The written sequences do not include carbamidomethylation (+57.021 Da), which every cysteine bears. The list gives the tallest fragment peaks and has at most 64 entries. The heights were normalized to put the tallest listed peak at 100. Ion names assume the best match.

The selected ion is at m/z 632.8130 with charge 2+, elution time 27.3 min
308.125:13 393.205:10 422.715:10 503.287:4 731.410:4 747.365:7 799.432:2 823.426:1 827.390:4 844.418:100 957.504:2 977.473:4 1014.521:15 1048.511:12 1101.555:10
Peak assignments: 308.125 b3, 422.715 y7(2+), 747.365 y6, 827.390 y7-NH3, 844.418 y7, 957.504 y8, 1014.521 y9, 1101.555 y10
Call: YSGLPDELTNR
Conf.: 99%
Could also be: n/a
Modified residues: none | Theoretical neutral mass: 1263.6095 Da | Error: +1.5 ppm | Measured neutral mass: 1263.611 Da

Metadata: The sample comes from Arabidopsis thaliana. The sample: material: rosette leaf, StrepTactin affinity eluate. Proteolysis: trypsin. Which instrument? Q Exactive.